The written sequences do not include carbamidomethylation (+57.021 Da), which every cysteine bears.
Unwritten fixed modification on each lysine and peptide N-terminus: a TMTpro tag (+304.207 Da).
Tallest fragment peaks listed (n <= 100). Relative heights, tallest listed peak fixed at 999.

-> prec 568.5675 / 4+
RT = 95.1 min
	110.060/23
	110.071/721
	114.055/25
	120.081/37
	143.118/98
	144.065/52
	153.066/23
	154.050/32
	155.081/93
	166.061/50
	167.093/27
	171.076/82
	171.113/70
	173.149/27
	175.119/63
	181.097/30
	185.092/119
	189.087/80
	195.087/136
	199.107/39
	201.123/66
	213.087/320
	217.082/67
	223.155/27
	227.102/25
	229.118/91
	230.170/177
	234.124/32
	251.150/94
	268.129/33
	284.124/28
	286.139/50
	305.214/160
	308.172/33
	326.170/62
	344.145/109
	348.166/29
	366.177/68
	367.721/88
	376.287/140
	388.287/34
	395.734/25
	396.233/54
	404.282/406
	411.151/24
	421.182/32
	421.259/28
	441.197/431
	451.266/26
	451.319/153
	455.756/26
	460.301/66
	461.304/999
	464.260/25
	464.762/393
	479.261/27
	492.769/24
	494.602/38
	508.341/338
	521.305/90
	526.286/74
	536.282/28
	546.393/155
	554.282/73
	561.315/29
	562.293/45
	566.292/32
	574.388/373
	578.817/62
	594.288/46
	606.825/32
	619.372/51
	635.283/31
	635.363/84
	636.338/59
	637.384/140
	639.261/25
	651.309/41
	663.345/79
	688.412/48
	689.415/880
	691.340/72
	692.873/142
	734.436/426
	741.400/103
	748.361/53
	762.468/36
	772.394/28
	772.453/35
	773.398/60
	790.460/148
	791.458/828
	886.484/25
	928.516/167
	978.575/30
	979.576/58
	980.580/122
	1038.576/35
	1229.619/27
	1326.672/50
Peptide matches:
1) VGIDTPDIDIHGPEGK | confident
Chemical formula: C88[13C]14H165N21[15N]4O32
Bonds covered: 15 of 15
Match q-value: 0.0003
Protein match: Neuroblast differentiation-associated protein AHNAK (AHNAK, Q09666)
Protein positions: 4560-4575
Neutral mass: 2270.241 Da
Matched peaks: immonium H (110.07); int. GI-CO (143.12); int. GP (155.08); int. HG-CO (167.09); int. GI (171.11); int. TP-H2O (181.10); int. PD-CO (185.09); int. DT-CO (189.09); int. HG (195.09); int. TP (199.11); int. ID-CO (201.12); int. PD (213.09); int. DT (217.08); int. IH-CO (223.16); int. PE (227.10); int. ID (229.12); int. IH (251.15); int. GPE (284.12); int. GID (286.14); cleaved tag (305.21); int. IHG (308.17); int. PDI (326.17); int. DID (344.15); int. DIH (366.18); y4++ (367.72); a1 (376.29); y5++ (396.23); b1 (404.28); int. HGPE (421.18); int. PDID (441.20); y1 (451.32); y6-H2O++ (455.76); b2 (461.30); y6++ (464.76); int. IDIH (479.26); y11+++ (494.60); y2 (508.34); y7++ (521.31); a3 (546.39); int. PDIDI (554.28); b3 (574.39); y8++ (578.82); y3-H2O (619.37); y9++ (635.36); y3 (637.38); b4 (689.42); int. PDIDIH (691.34); y10++ (692.87); y4 (734.44); y11++ (741.40); a5 (762.47); b5-H2O (772.45); b5 (790.46); y5 (791.46); y6 (928.52)

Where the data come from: This one is from Homo sapiens. Protease used: trypsin. Recorded with HCD fragmentation (instrument: Orbitrap Exploris 480).